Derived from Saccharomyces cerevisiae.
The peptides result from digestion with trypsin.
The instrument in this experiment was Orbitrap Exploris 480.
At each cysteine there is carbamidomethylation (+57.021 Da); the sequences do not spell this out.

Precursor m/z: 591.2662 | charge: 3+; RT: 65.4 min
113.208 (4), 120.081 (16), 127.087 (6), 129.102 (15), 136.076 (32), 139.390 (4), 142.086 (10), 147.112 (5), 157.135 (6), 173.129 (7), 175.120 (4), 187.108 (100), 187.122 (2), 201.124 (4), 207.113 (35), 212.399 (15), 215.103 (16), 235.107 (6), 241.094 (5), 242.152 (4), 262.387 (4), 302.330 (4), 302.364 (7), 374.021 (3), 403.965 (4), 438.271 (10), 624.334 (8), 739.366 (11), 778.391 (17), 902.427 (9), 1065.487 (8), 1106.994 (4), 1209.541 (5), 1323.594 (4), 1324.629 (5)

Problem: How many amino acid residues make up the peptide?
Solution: The peptide has 15 residues.

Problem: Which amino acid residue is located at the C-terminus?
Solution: It is lysine (K).

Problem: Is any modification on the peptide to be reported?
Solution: None to report.

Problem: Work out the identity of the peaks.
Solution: 147.112: y1+, 438.271: y3+, 624.334: y5+, 739.366: y6+, 902.427: y7+, 1065.487: y8+, 1209.541: y10+, 1323.594: y11+, 215.103: b2+, 129.102: y1-H2O+, 187.108: a2+, 207.113: internal SF-CO, 235.107: internal SF, 120.081: imm. F, 136.076: imm. Y

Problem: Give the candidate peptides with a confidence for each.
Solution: DVSFNGSYYDADYKK (prob. 99%)

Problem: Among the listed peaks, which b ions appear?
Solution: b2.